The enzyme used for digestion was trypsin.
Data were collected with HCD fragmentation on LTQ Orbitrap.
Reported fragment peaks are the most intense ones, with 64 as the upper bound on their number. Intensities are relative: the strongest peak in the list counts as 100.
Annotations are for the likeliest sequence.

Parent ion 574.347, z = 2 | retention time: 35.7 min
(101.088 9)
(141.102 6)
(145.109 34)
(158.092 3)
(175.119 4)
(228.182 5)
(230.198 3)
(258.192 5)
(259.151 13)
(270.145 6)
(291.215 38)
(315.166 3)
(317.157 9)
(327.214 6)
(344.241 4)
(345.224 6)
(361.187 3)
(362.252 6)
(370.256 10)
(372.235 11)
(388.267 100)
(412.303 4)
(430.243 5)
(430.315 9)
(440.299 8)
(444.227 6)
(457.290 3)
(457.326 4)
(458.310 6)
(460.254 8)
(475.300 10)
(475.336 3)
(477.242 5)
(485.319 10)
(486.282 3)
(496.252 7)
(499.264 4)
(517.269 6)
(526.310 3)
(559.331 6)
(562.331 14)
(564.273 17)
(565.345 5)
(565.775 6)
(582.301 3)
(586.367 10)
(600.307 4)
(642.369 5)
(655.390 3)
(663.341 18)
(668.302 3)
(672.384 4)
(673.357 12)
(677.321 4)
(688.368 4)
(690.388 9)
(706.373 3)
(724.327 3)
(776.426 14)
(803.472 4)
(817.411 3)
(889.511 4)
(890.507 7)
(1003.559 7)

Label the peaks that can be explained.
* 291.215 = y1 +K[iTRAQ4plex]
* 388.267 = y2 +P
* 475.300 = y3 +S
* 562.331 = y4 +S
* 690.388 = y5 +Q
* 803.472 = y6 +I
* 890.507 = y7 +S
* 258.192 = b1 +[iTRAQ4plex]-L
* 345.224 = b2 +S
* 458.310 = b3 +I
* 586.367 = b4 +Q
* 370.256 = y2-H2O
* 457.290 = y3-H2O
* 672.384 = y5-H2O
* 673.357 = y5-NH3
* 327.214 = b2-H2O
* 440.299 = b3-H2O
* 655.390 = b5-H2O
* 230.198 = a1
* 430.315 = a3
* 565.345 = precursor-H2O^2
* 145.109 = intact tag

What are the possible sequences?
[iTRAQ4plex]-LSIQSSPK[iTRAQ4plex] [0.99]

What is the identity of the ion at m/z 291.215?
At m/z 291.215: y1, corresponding to the last residue (K), charge 1+.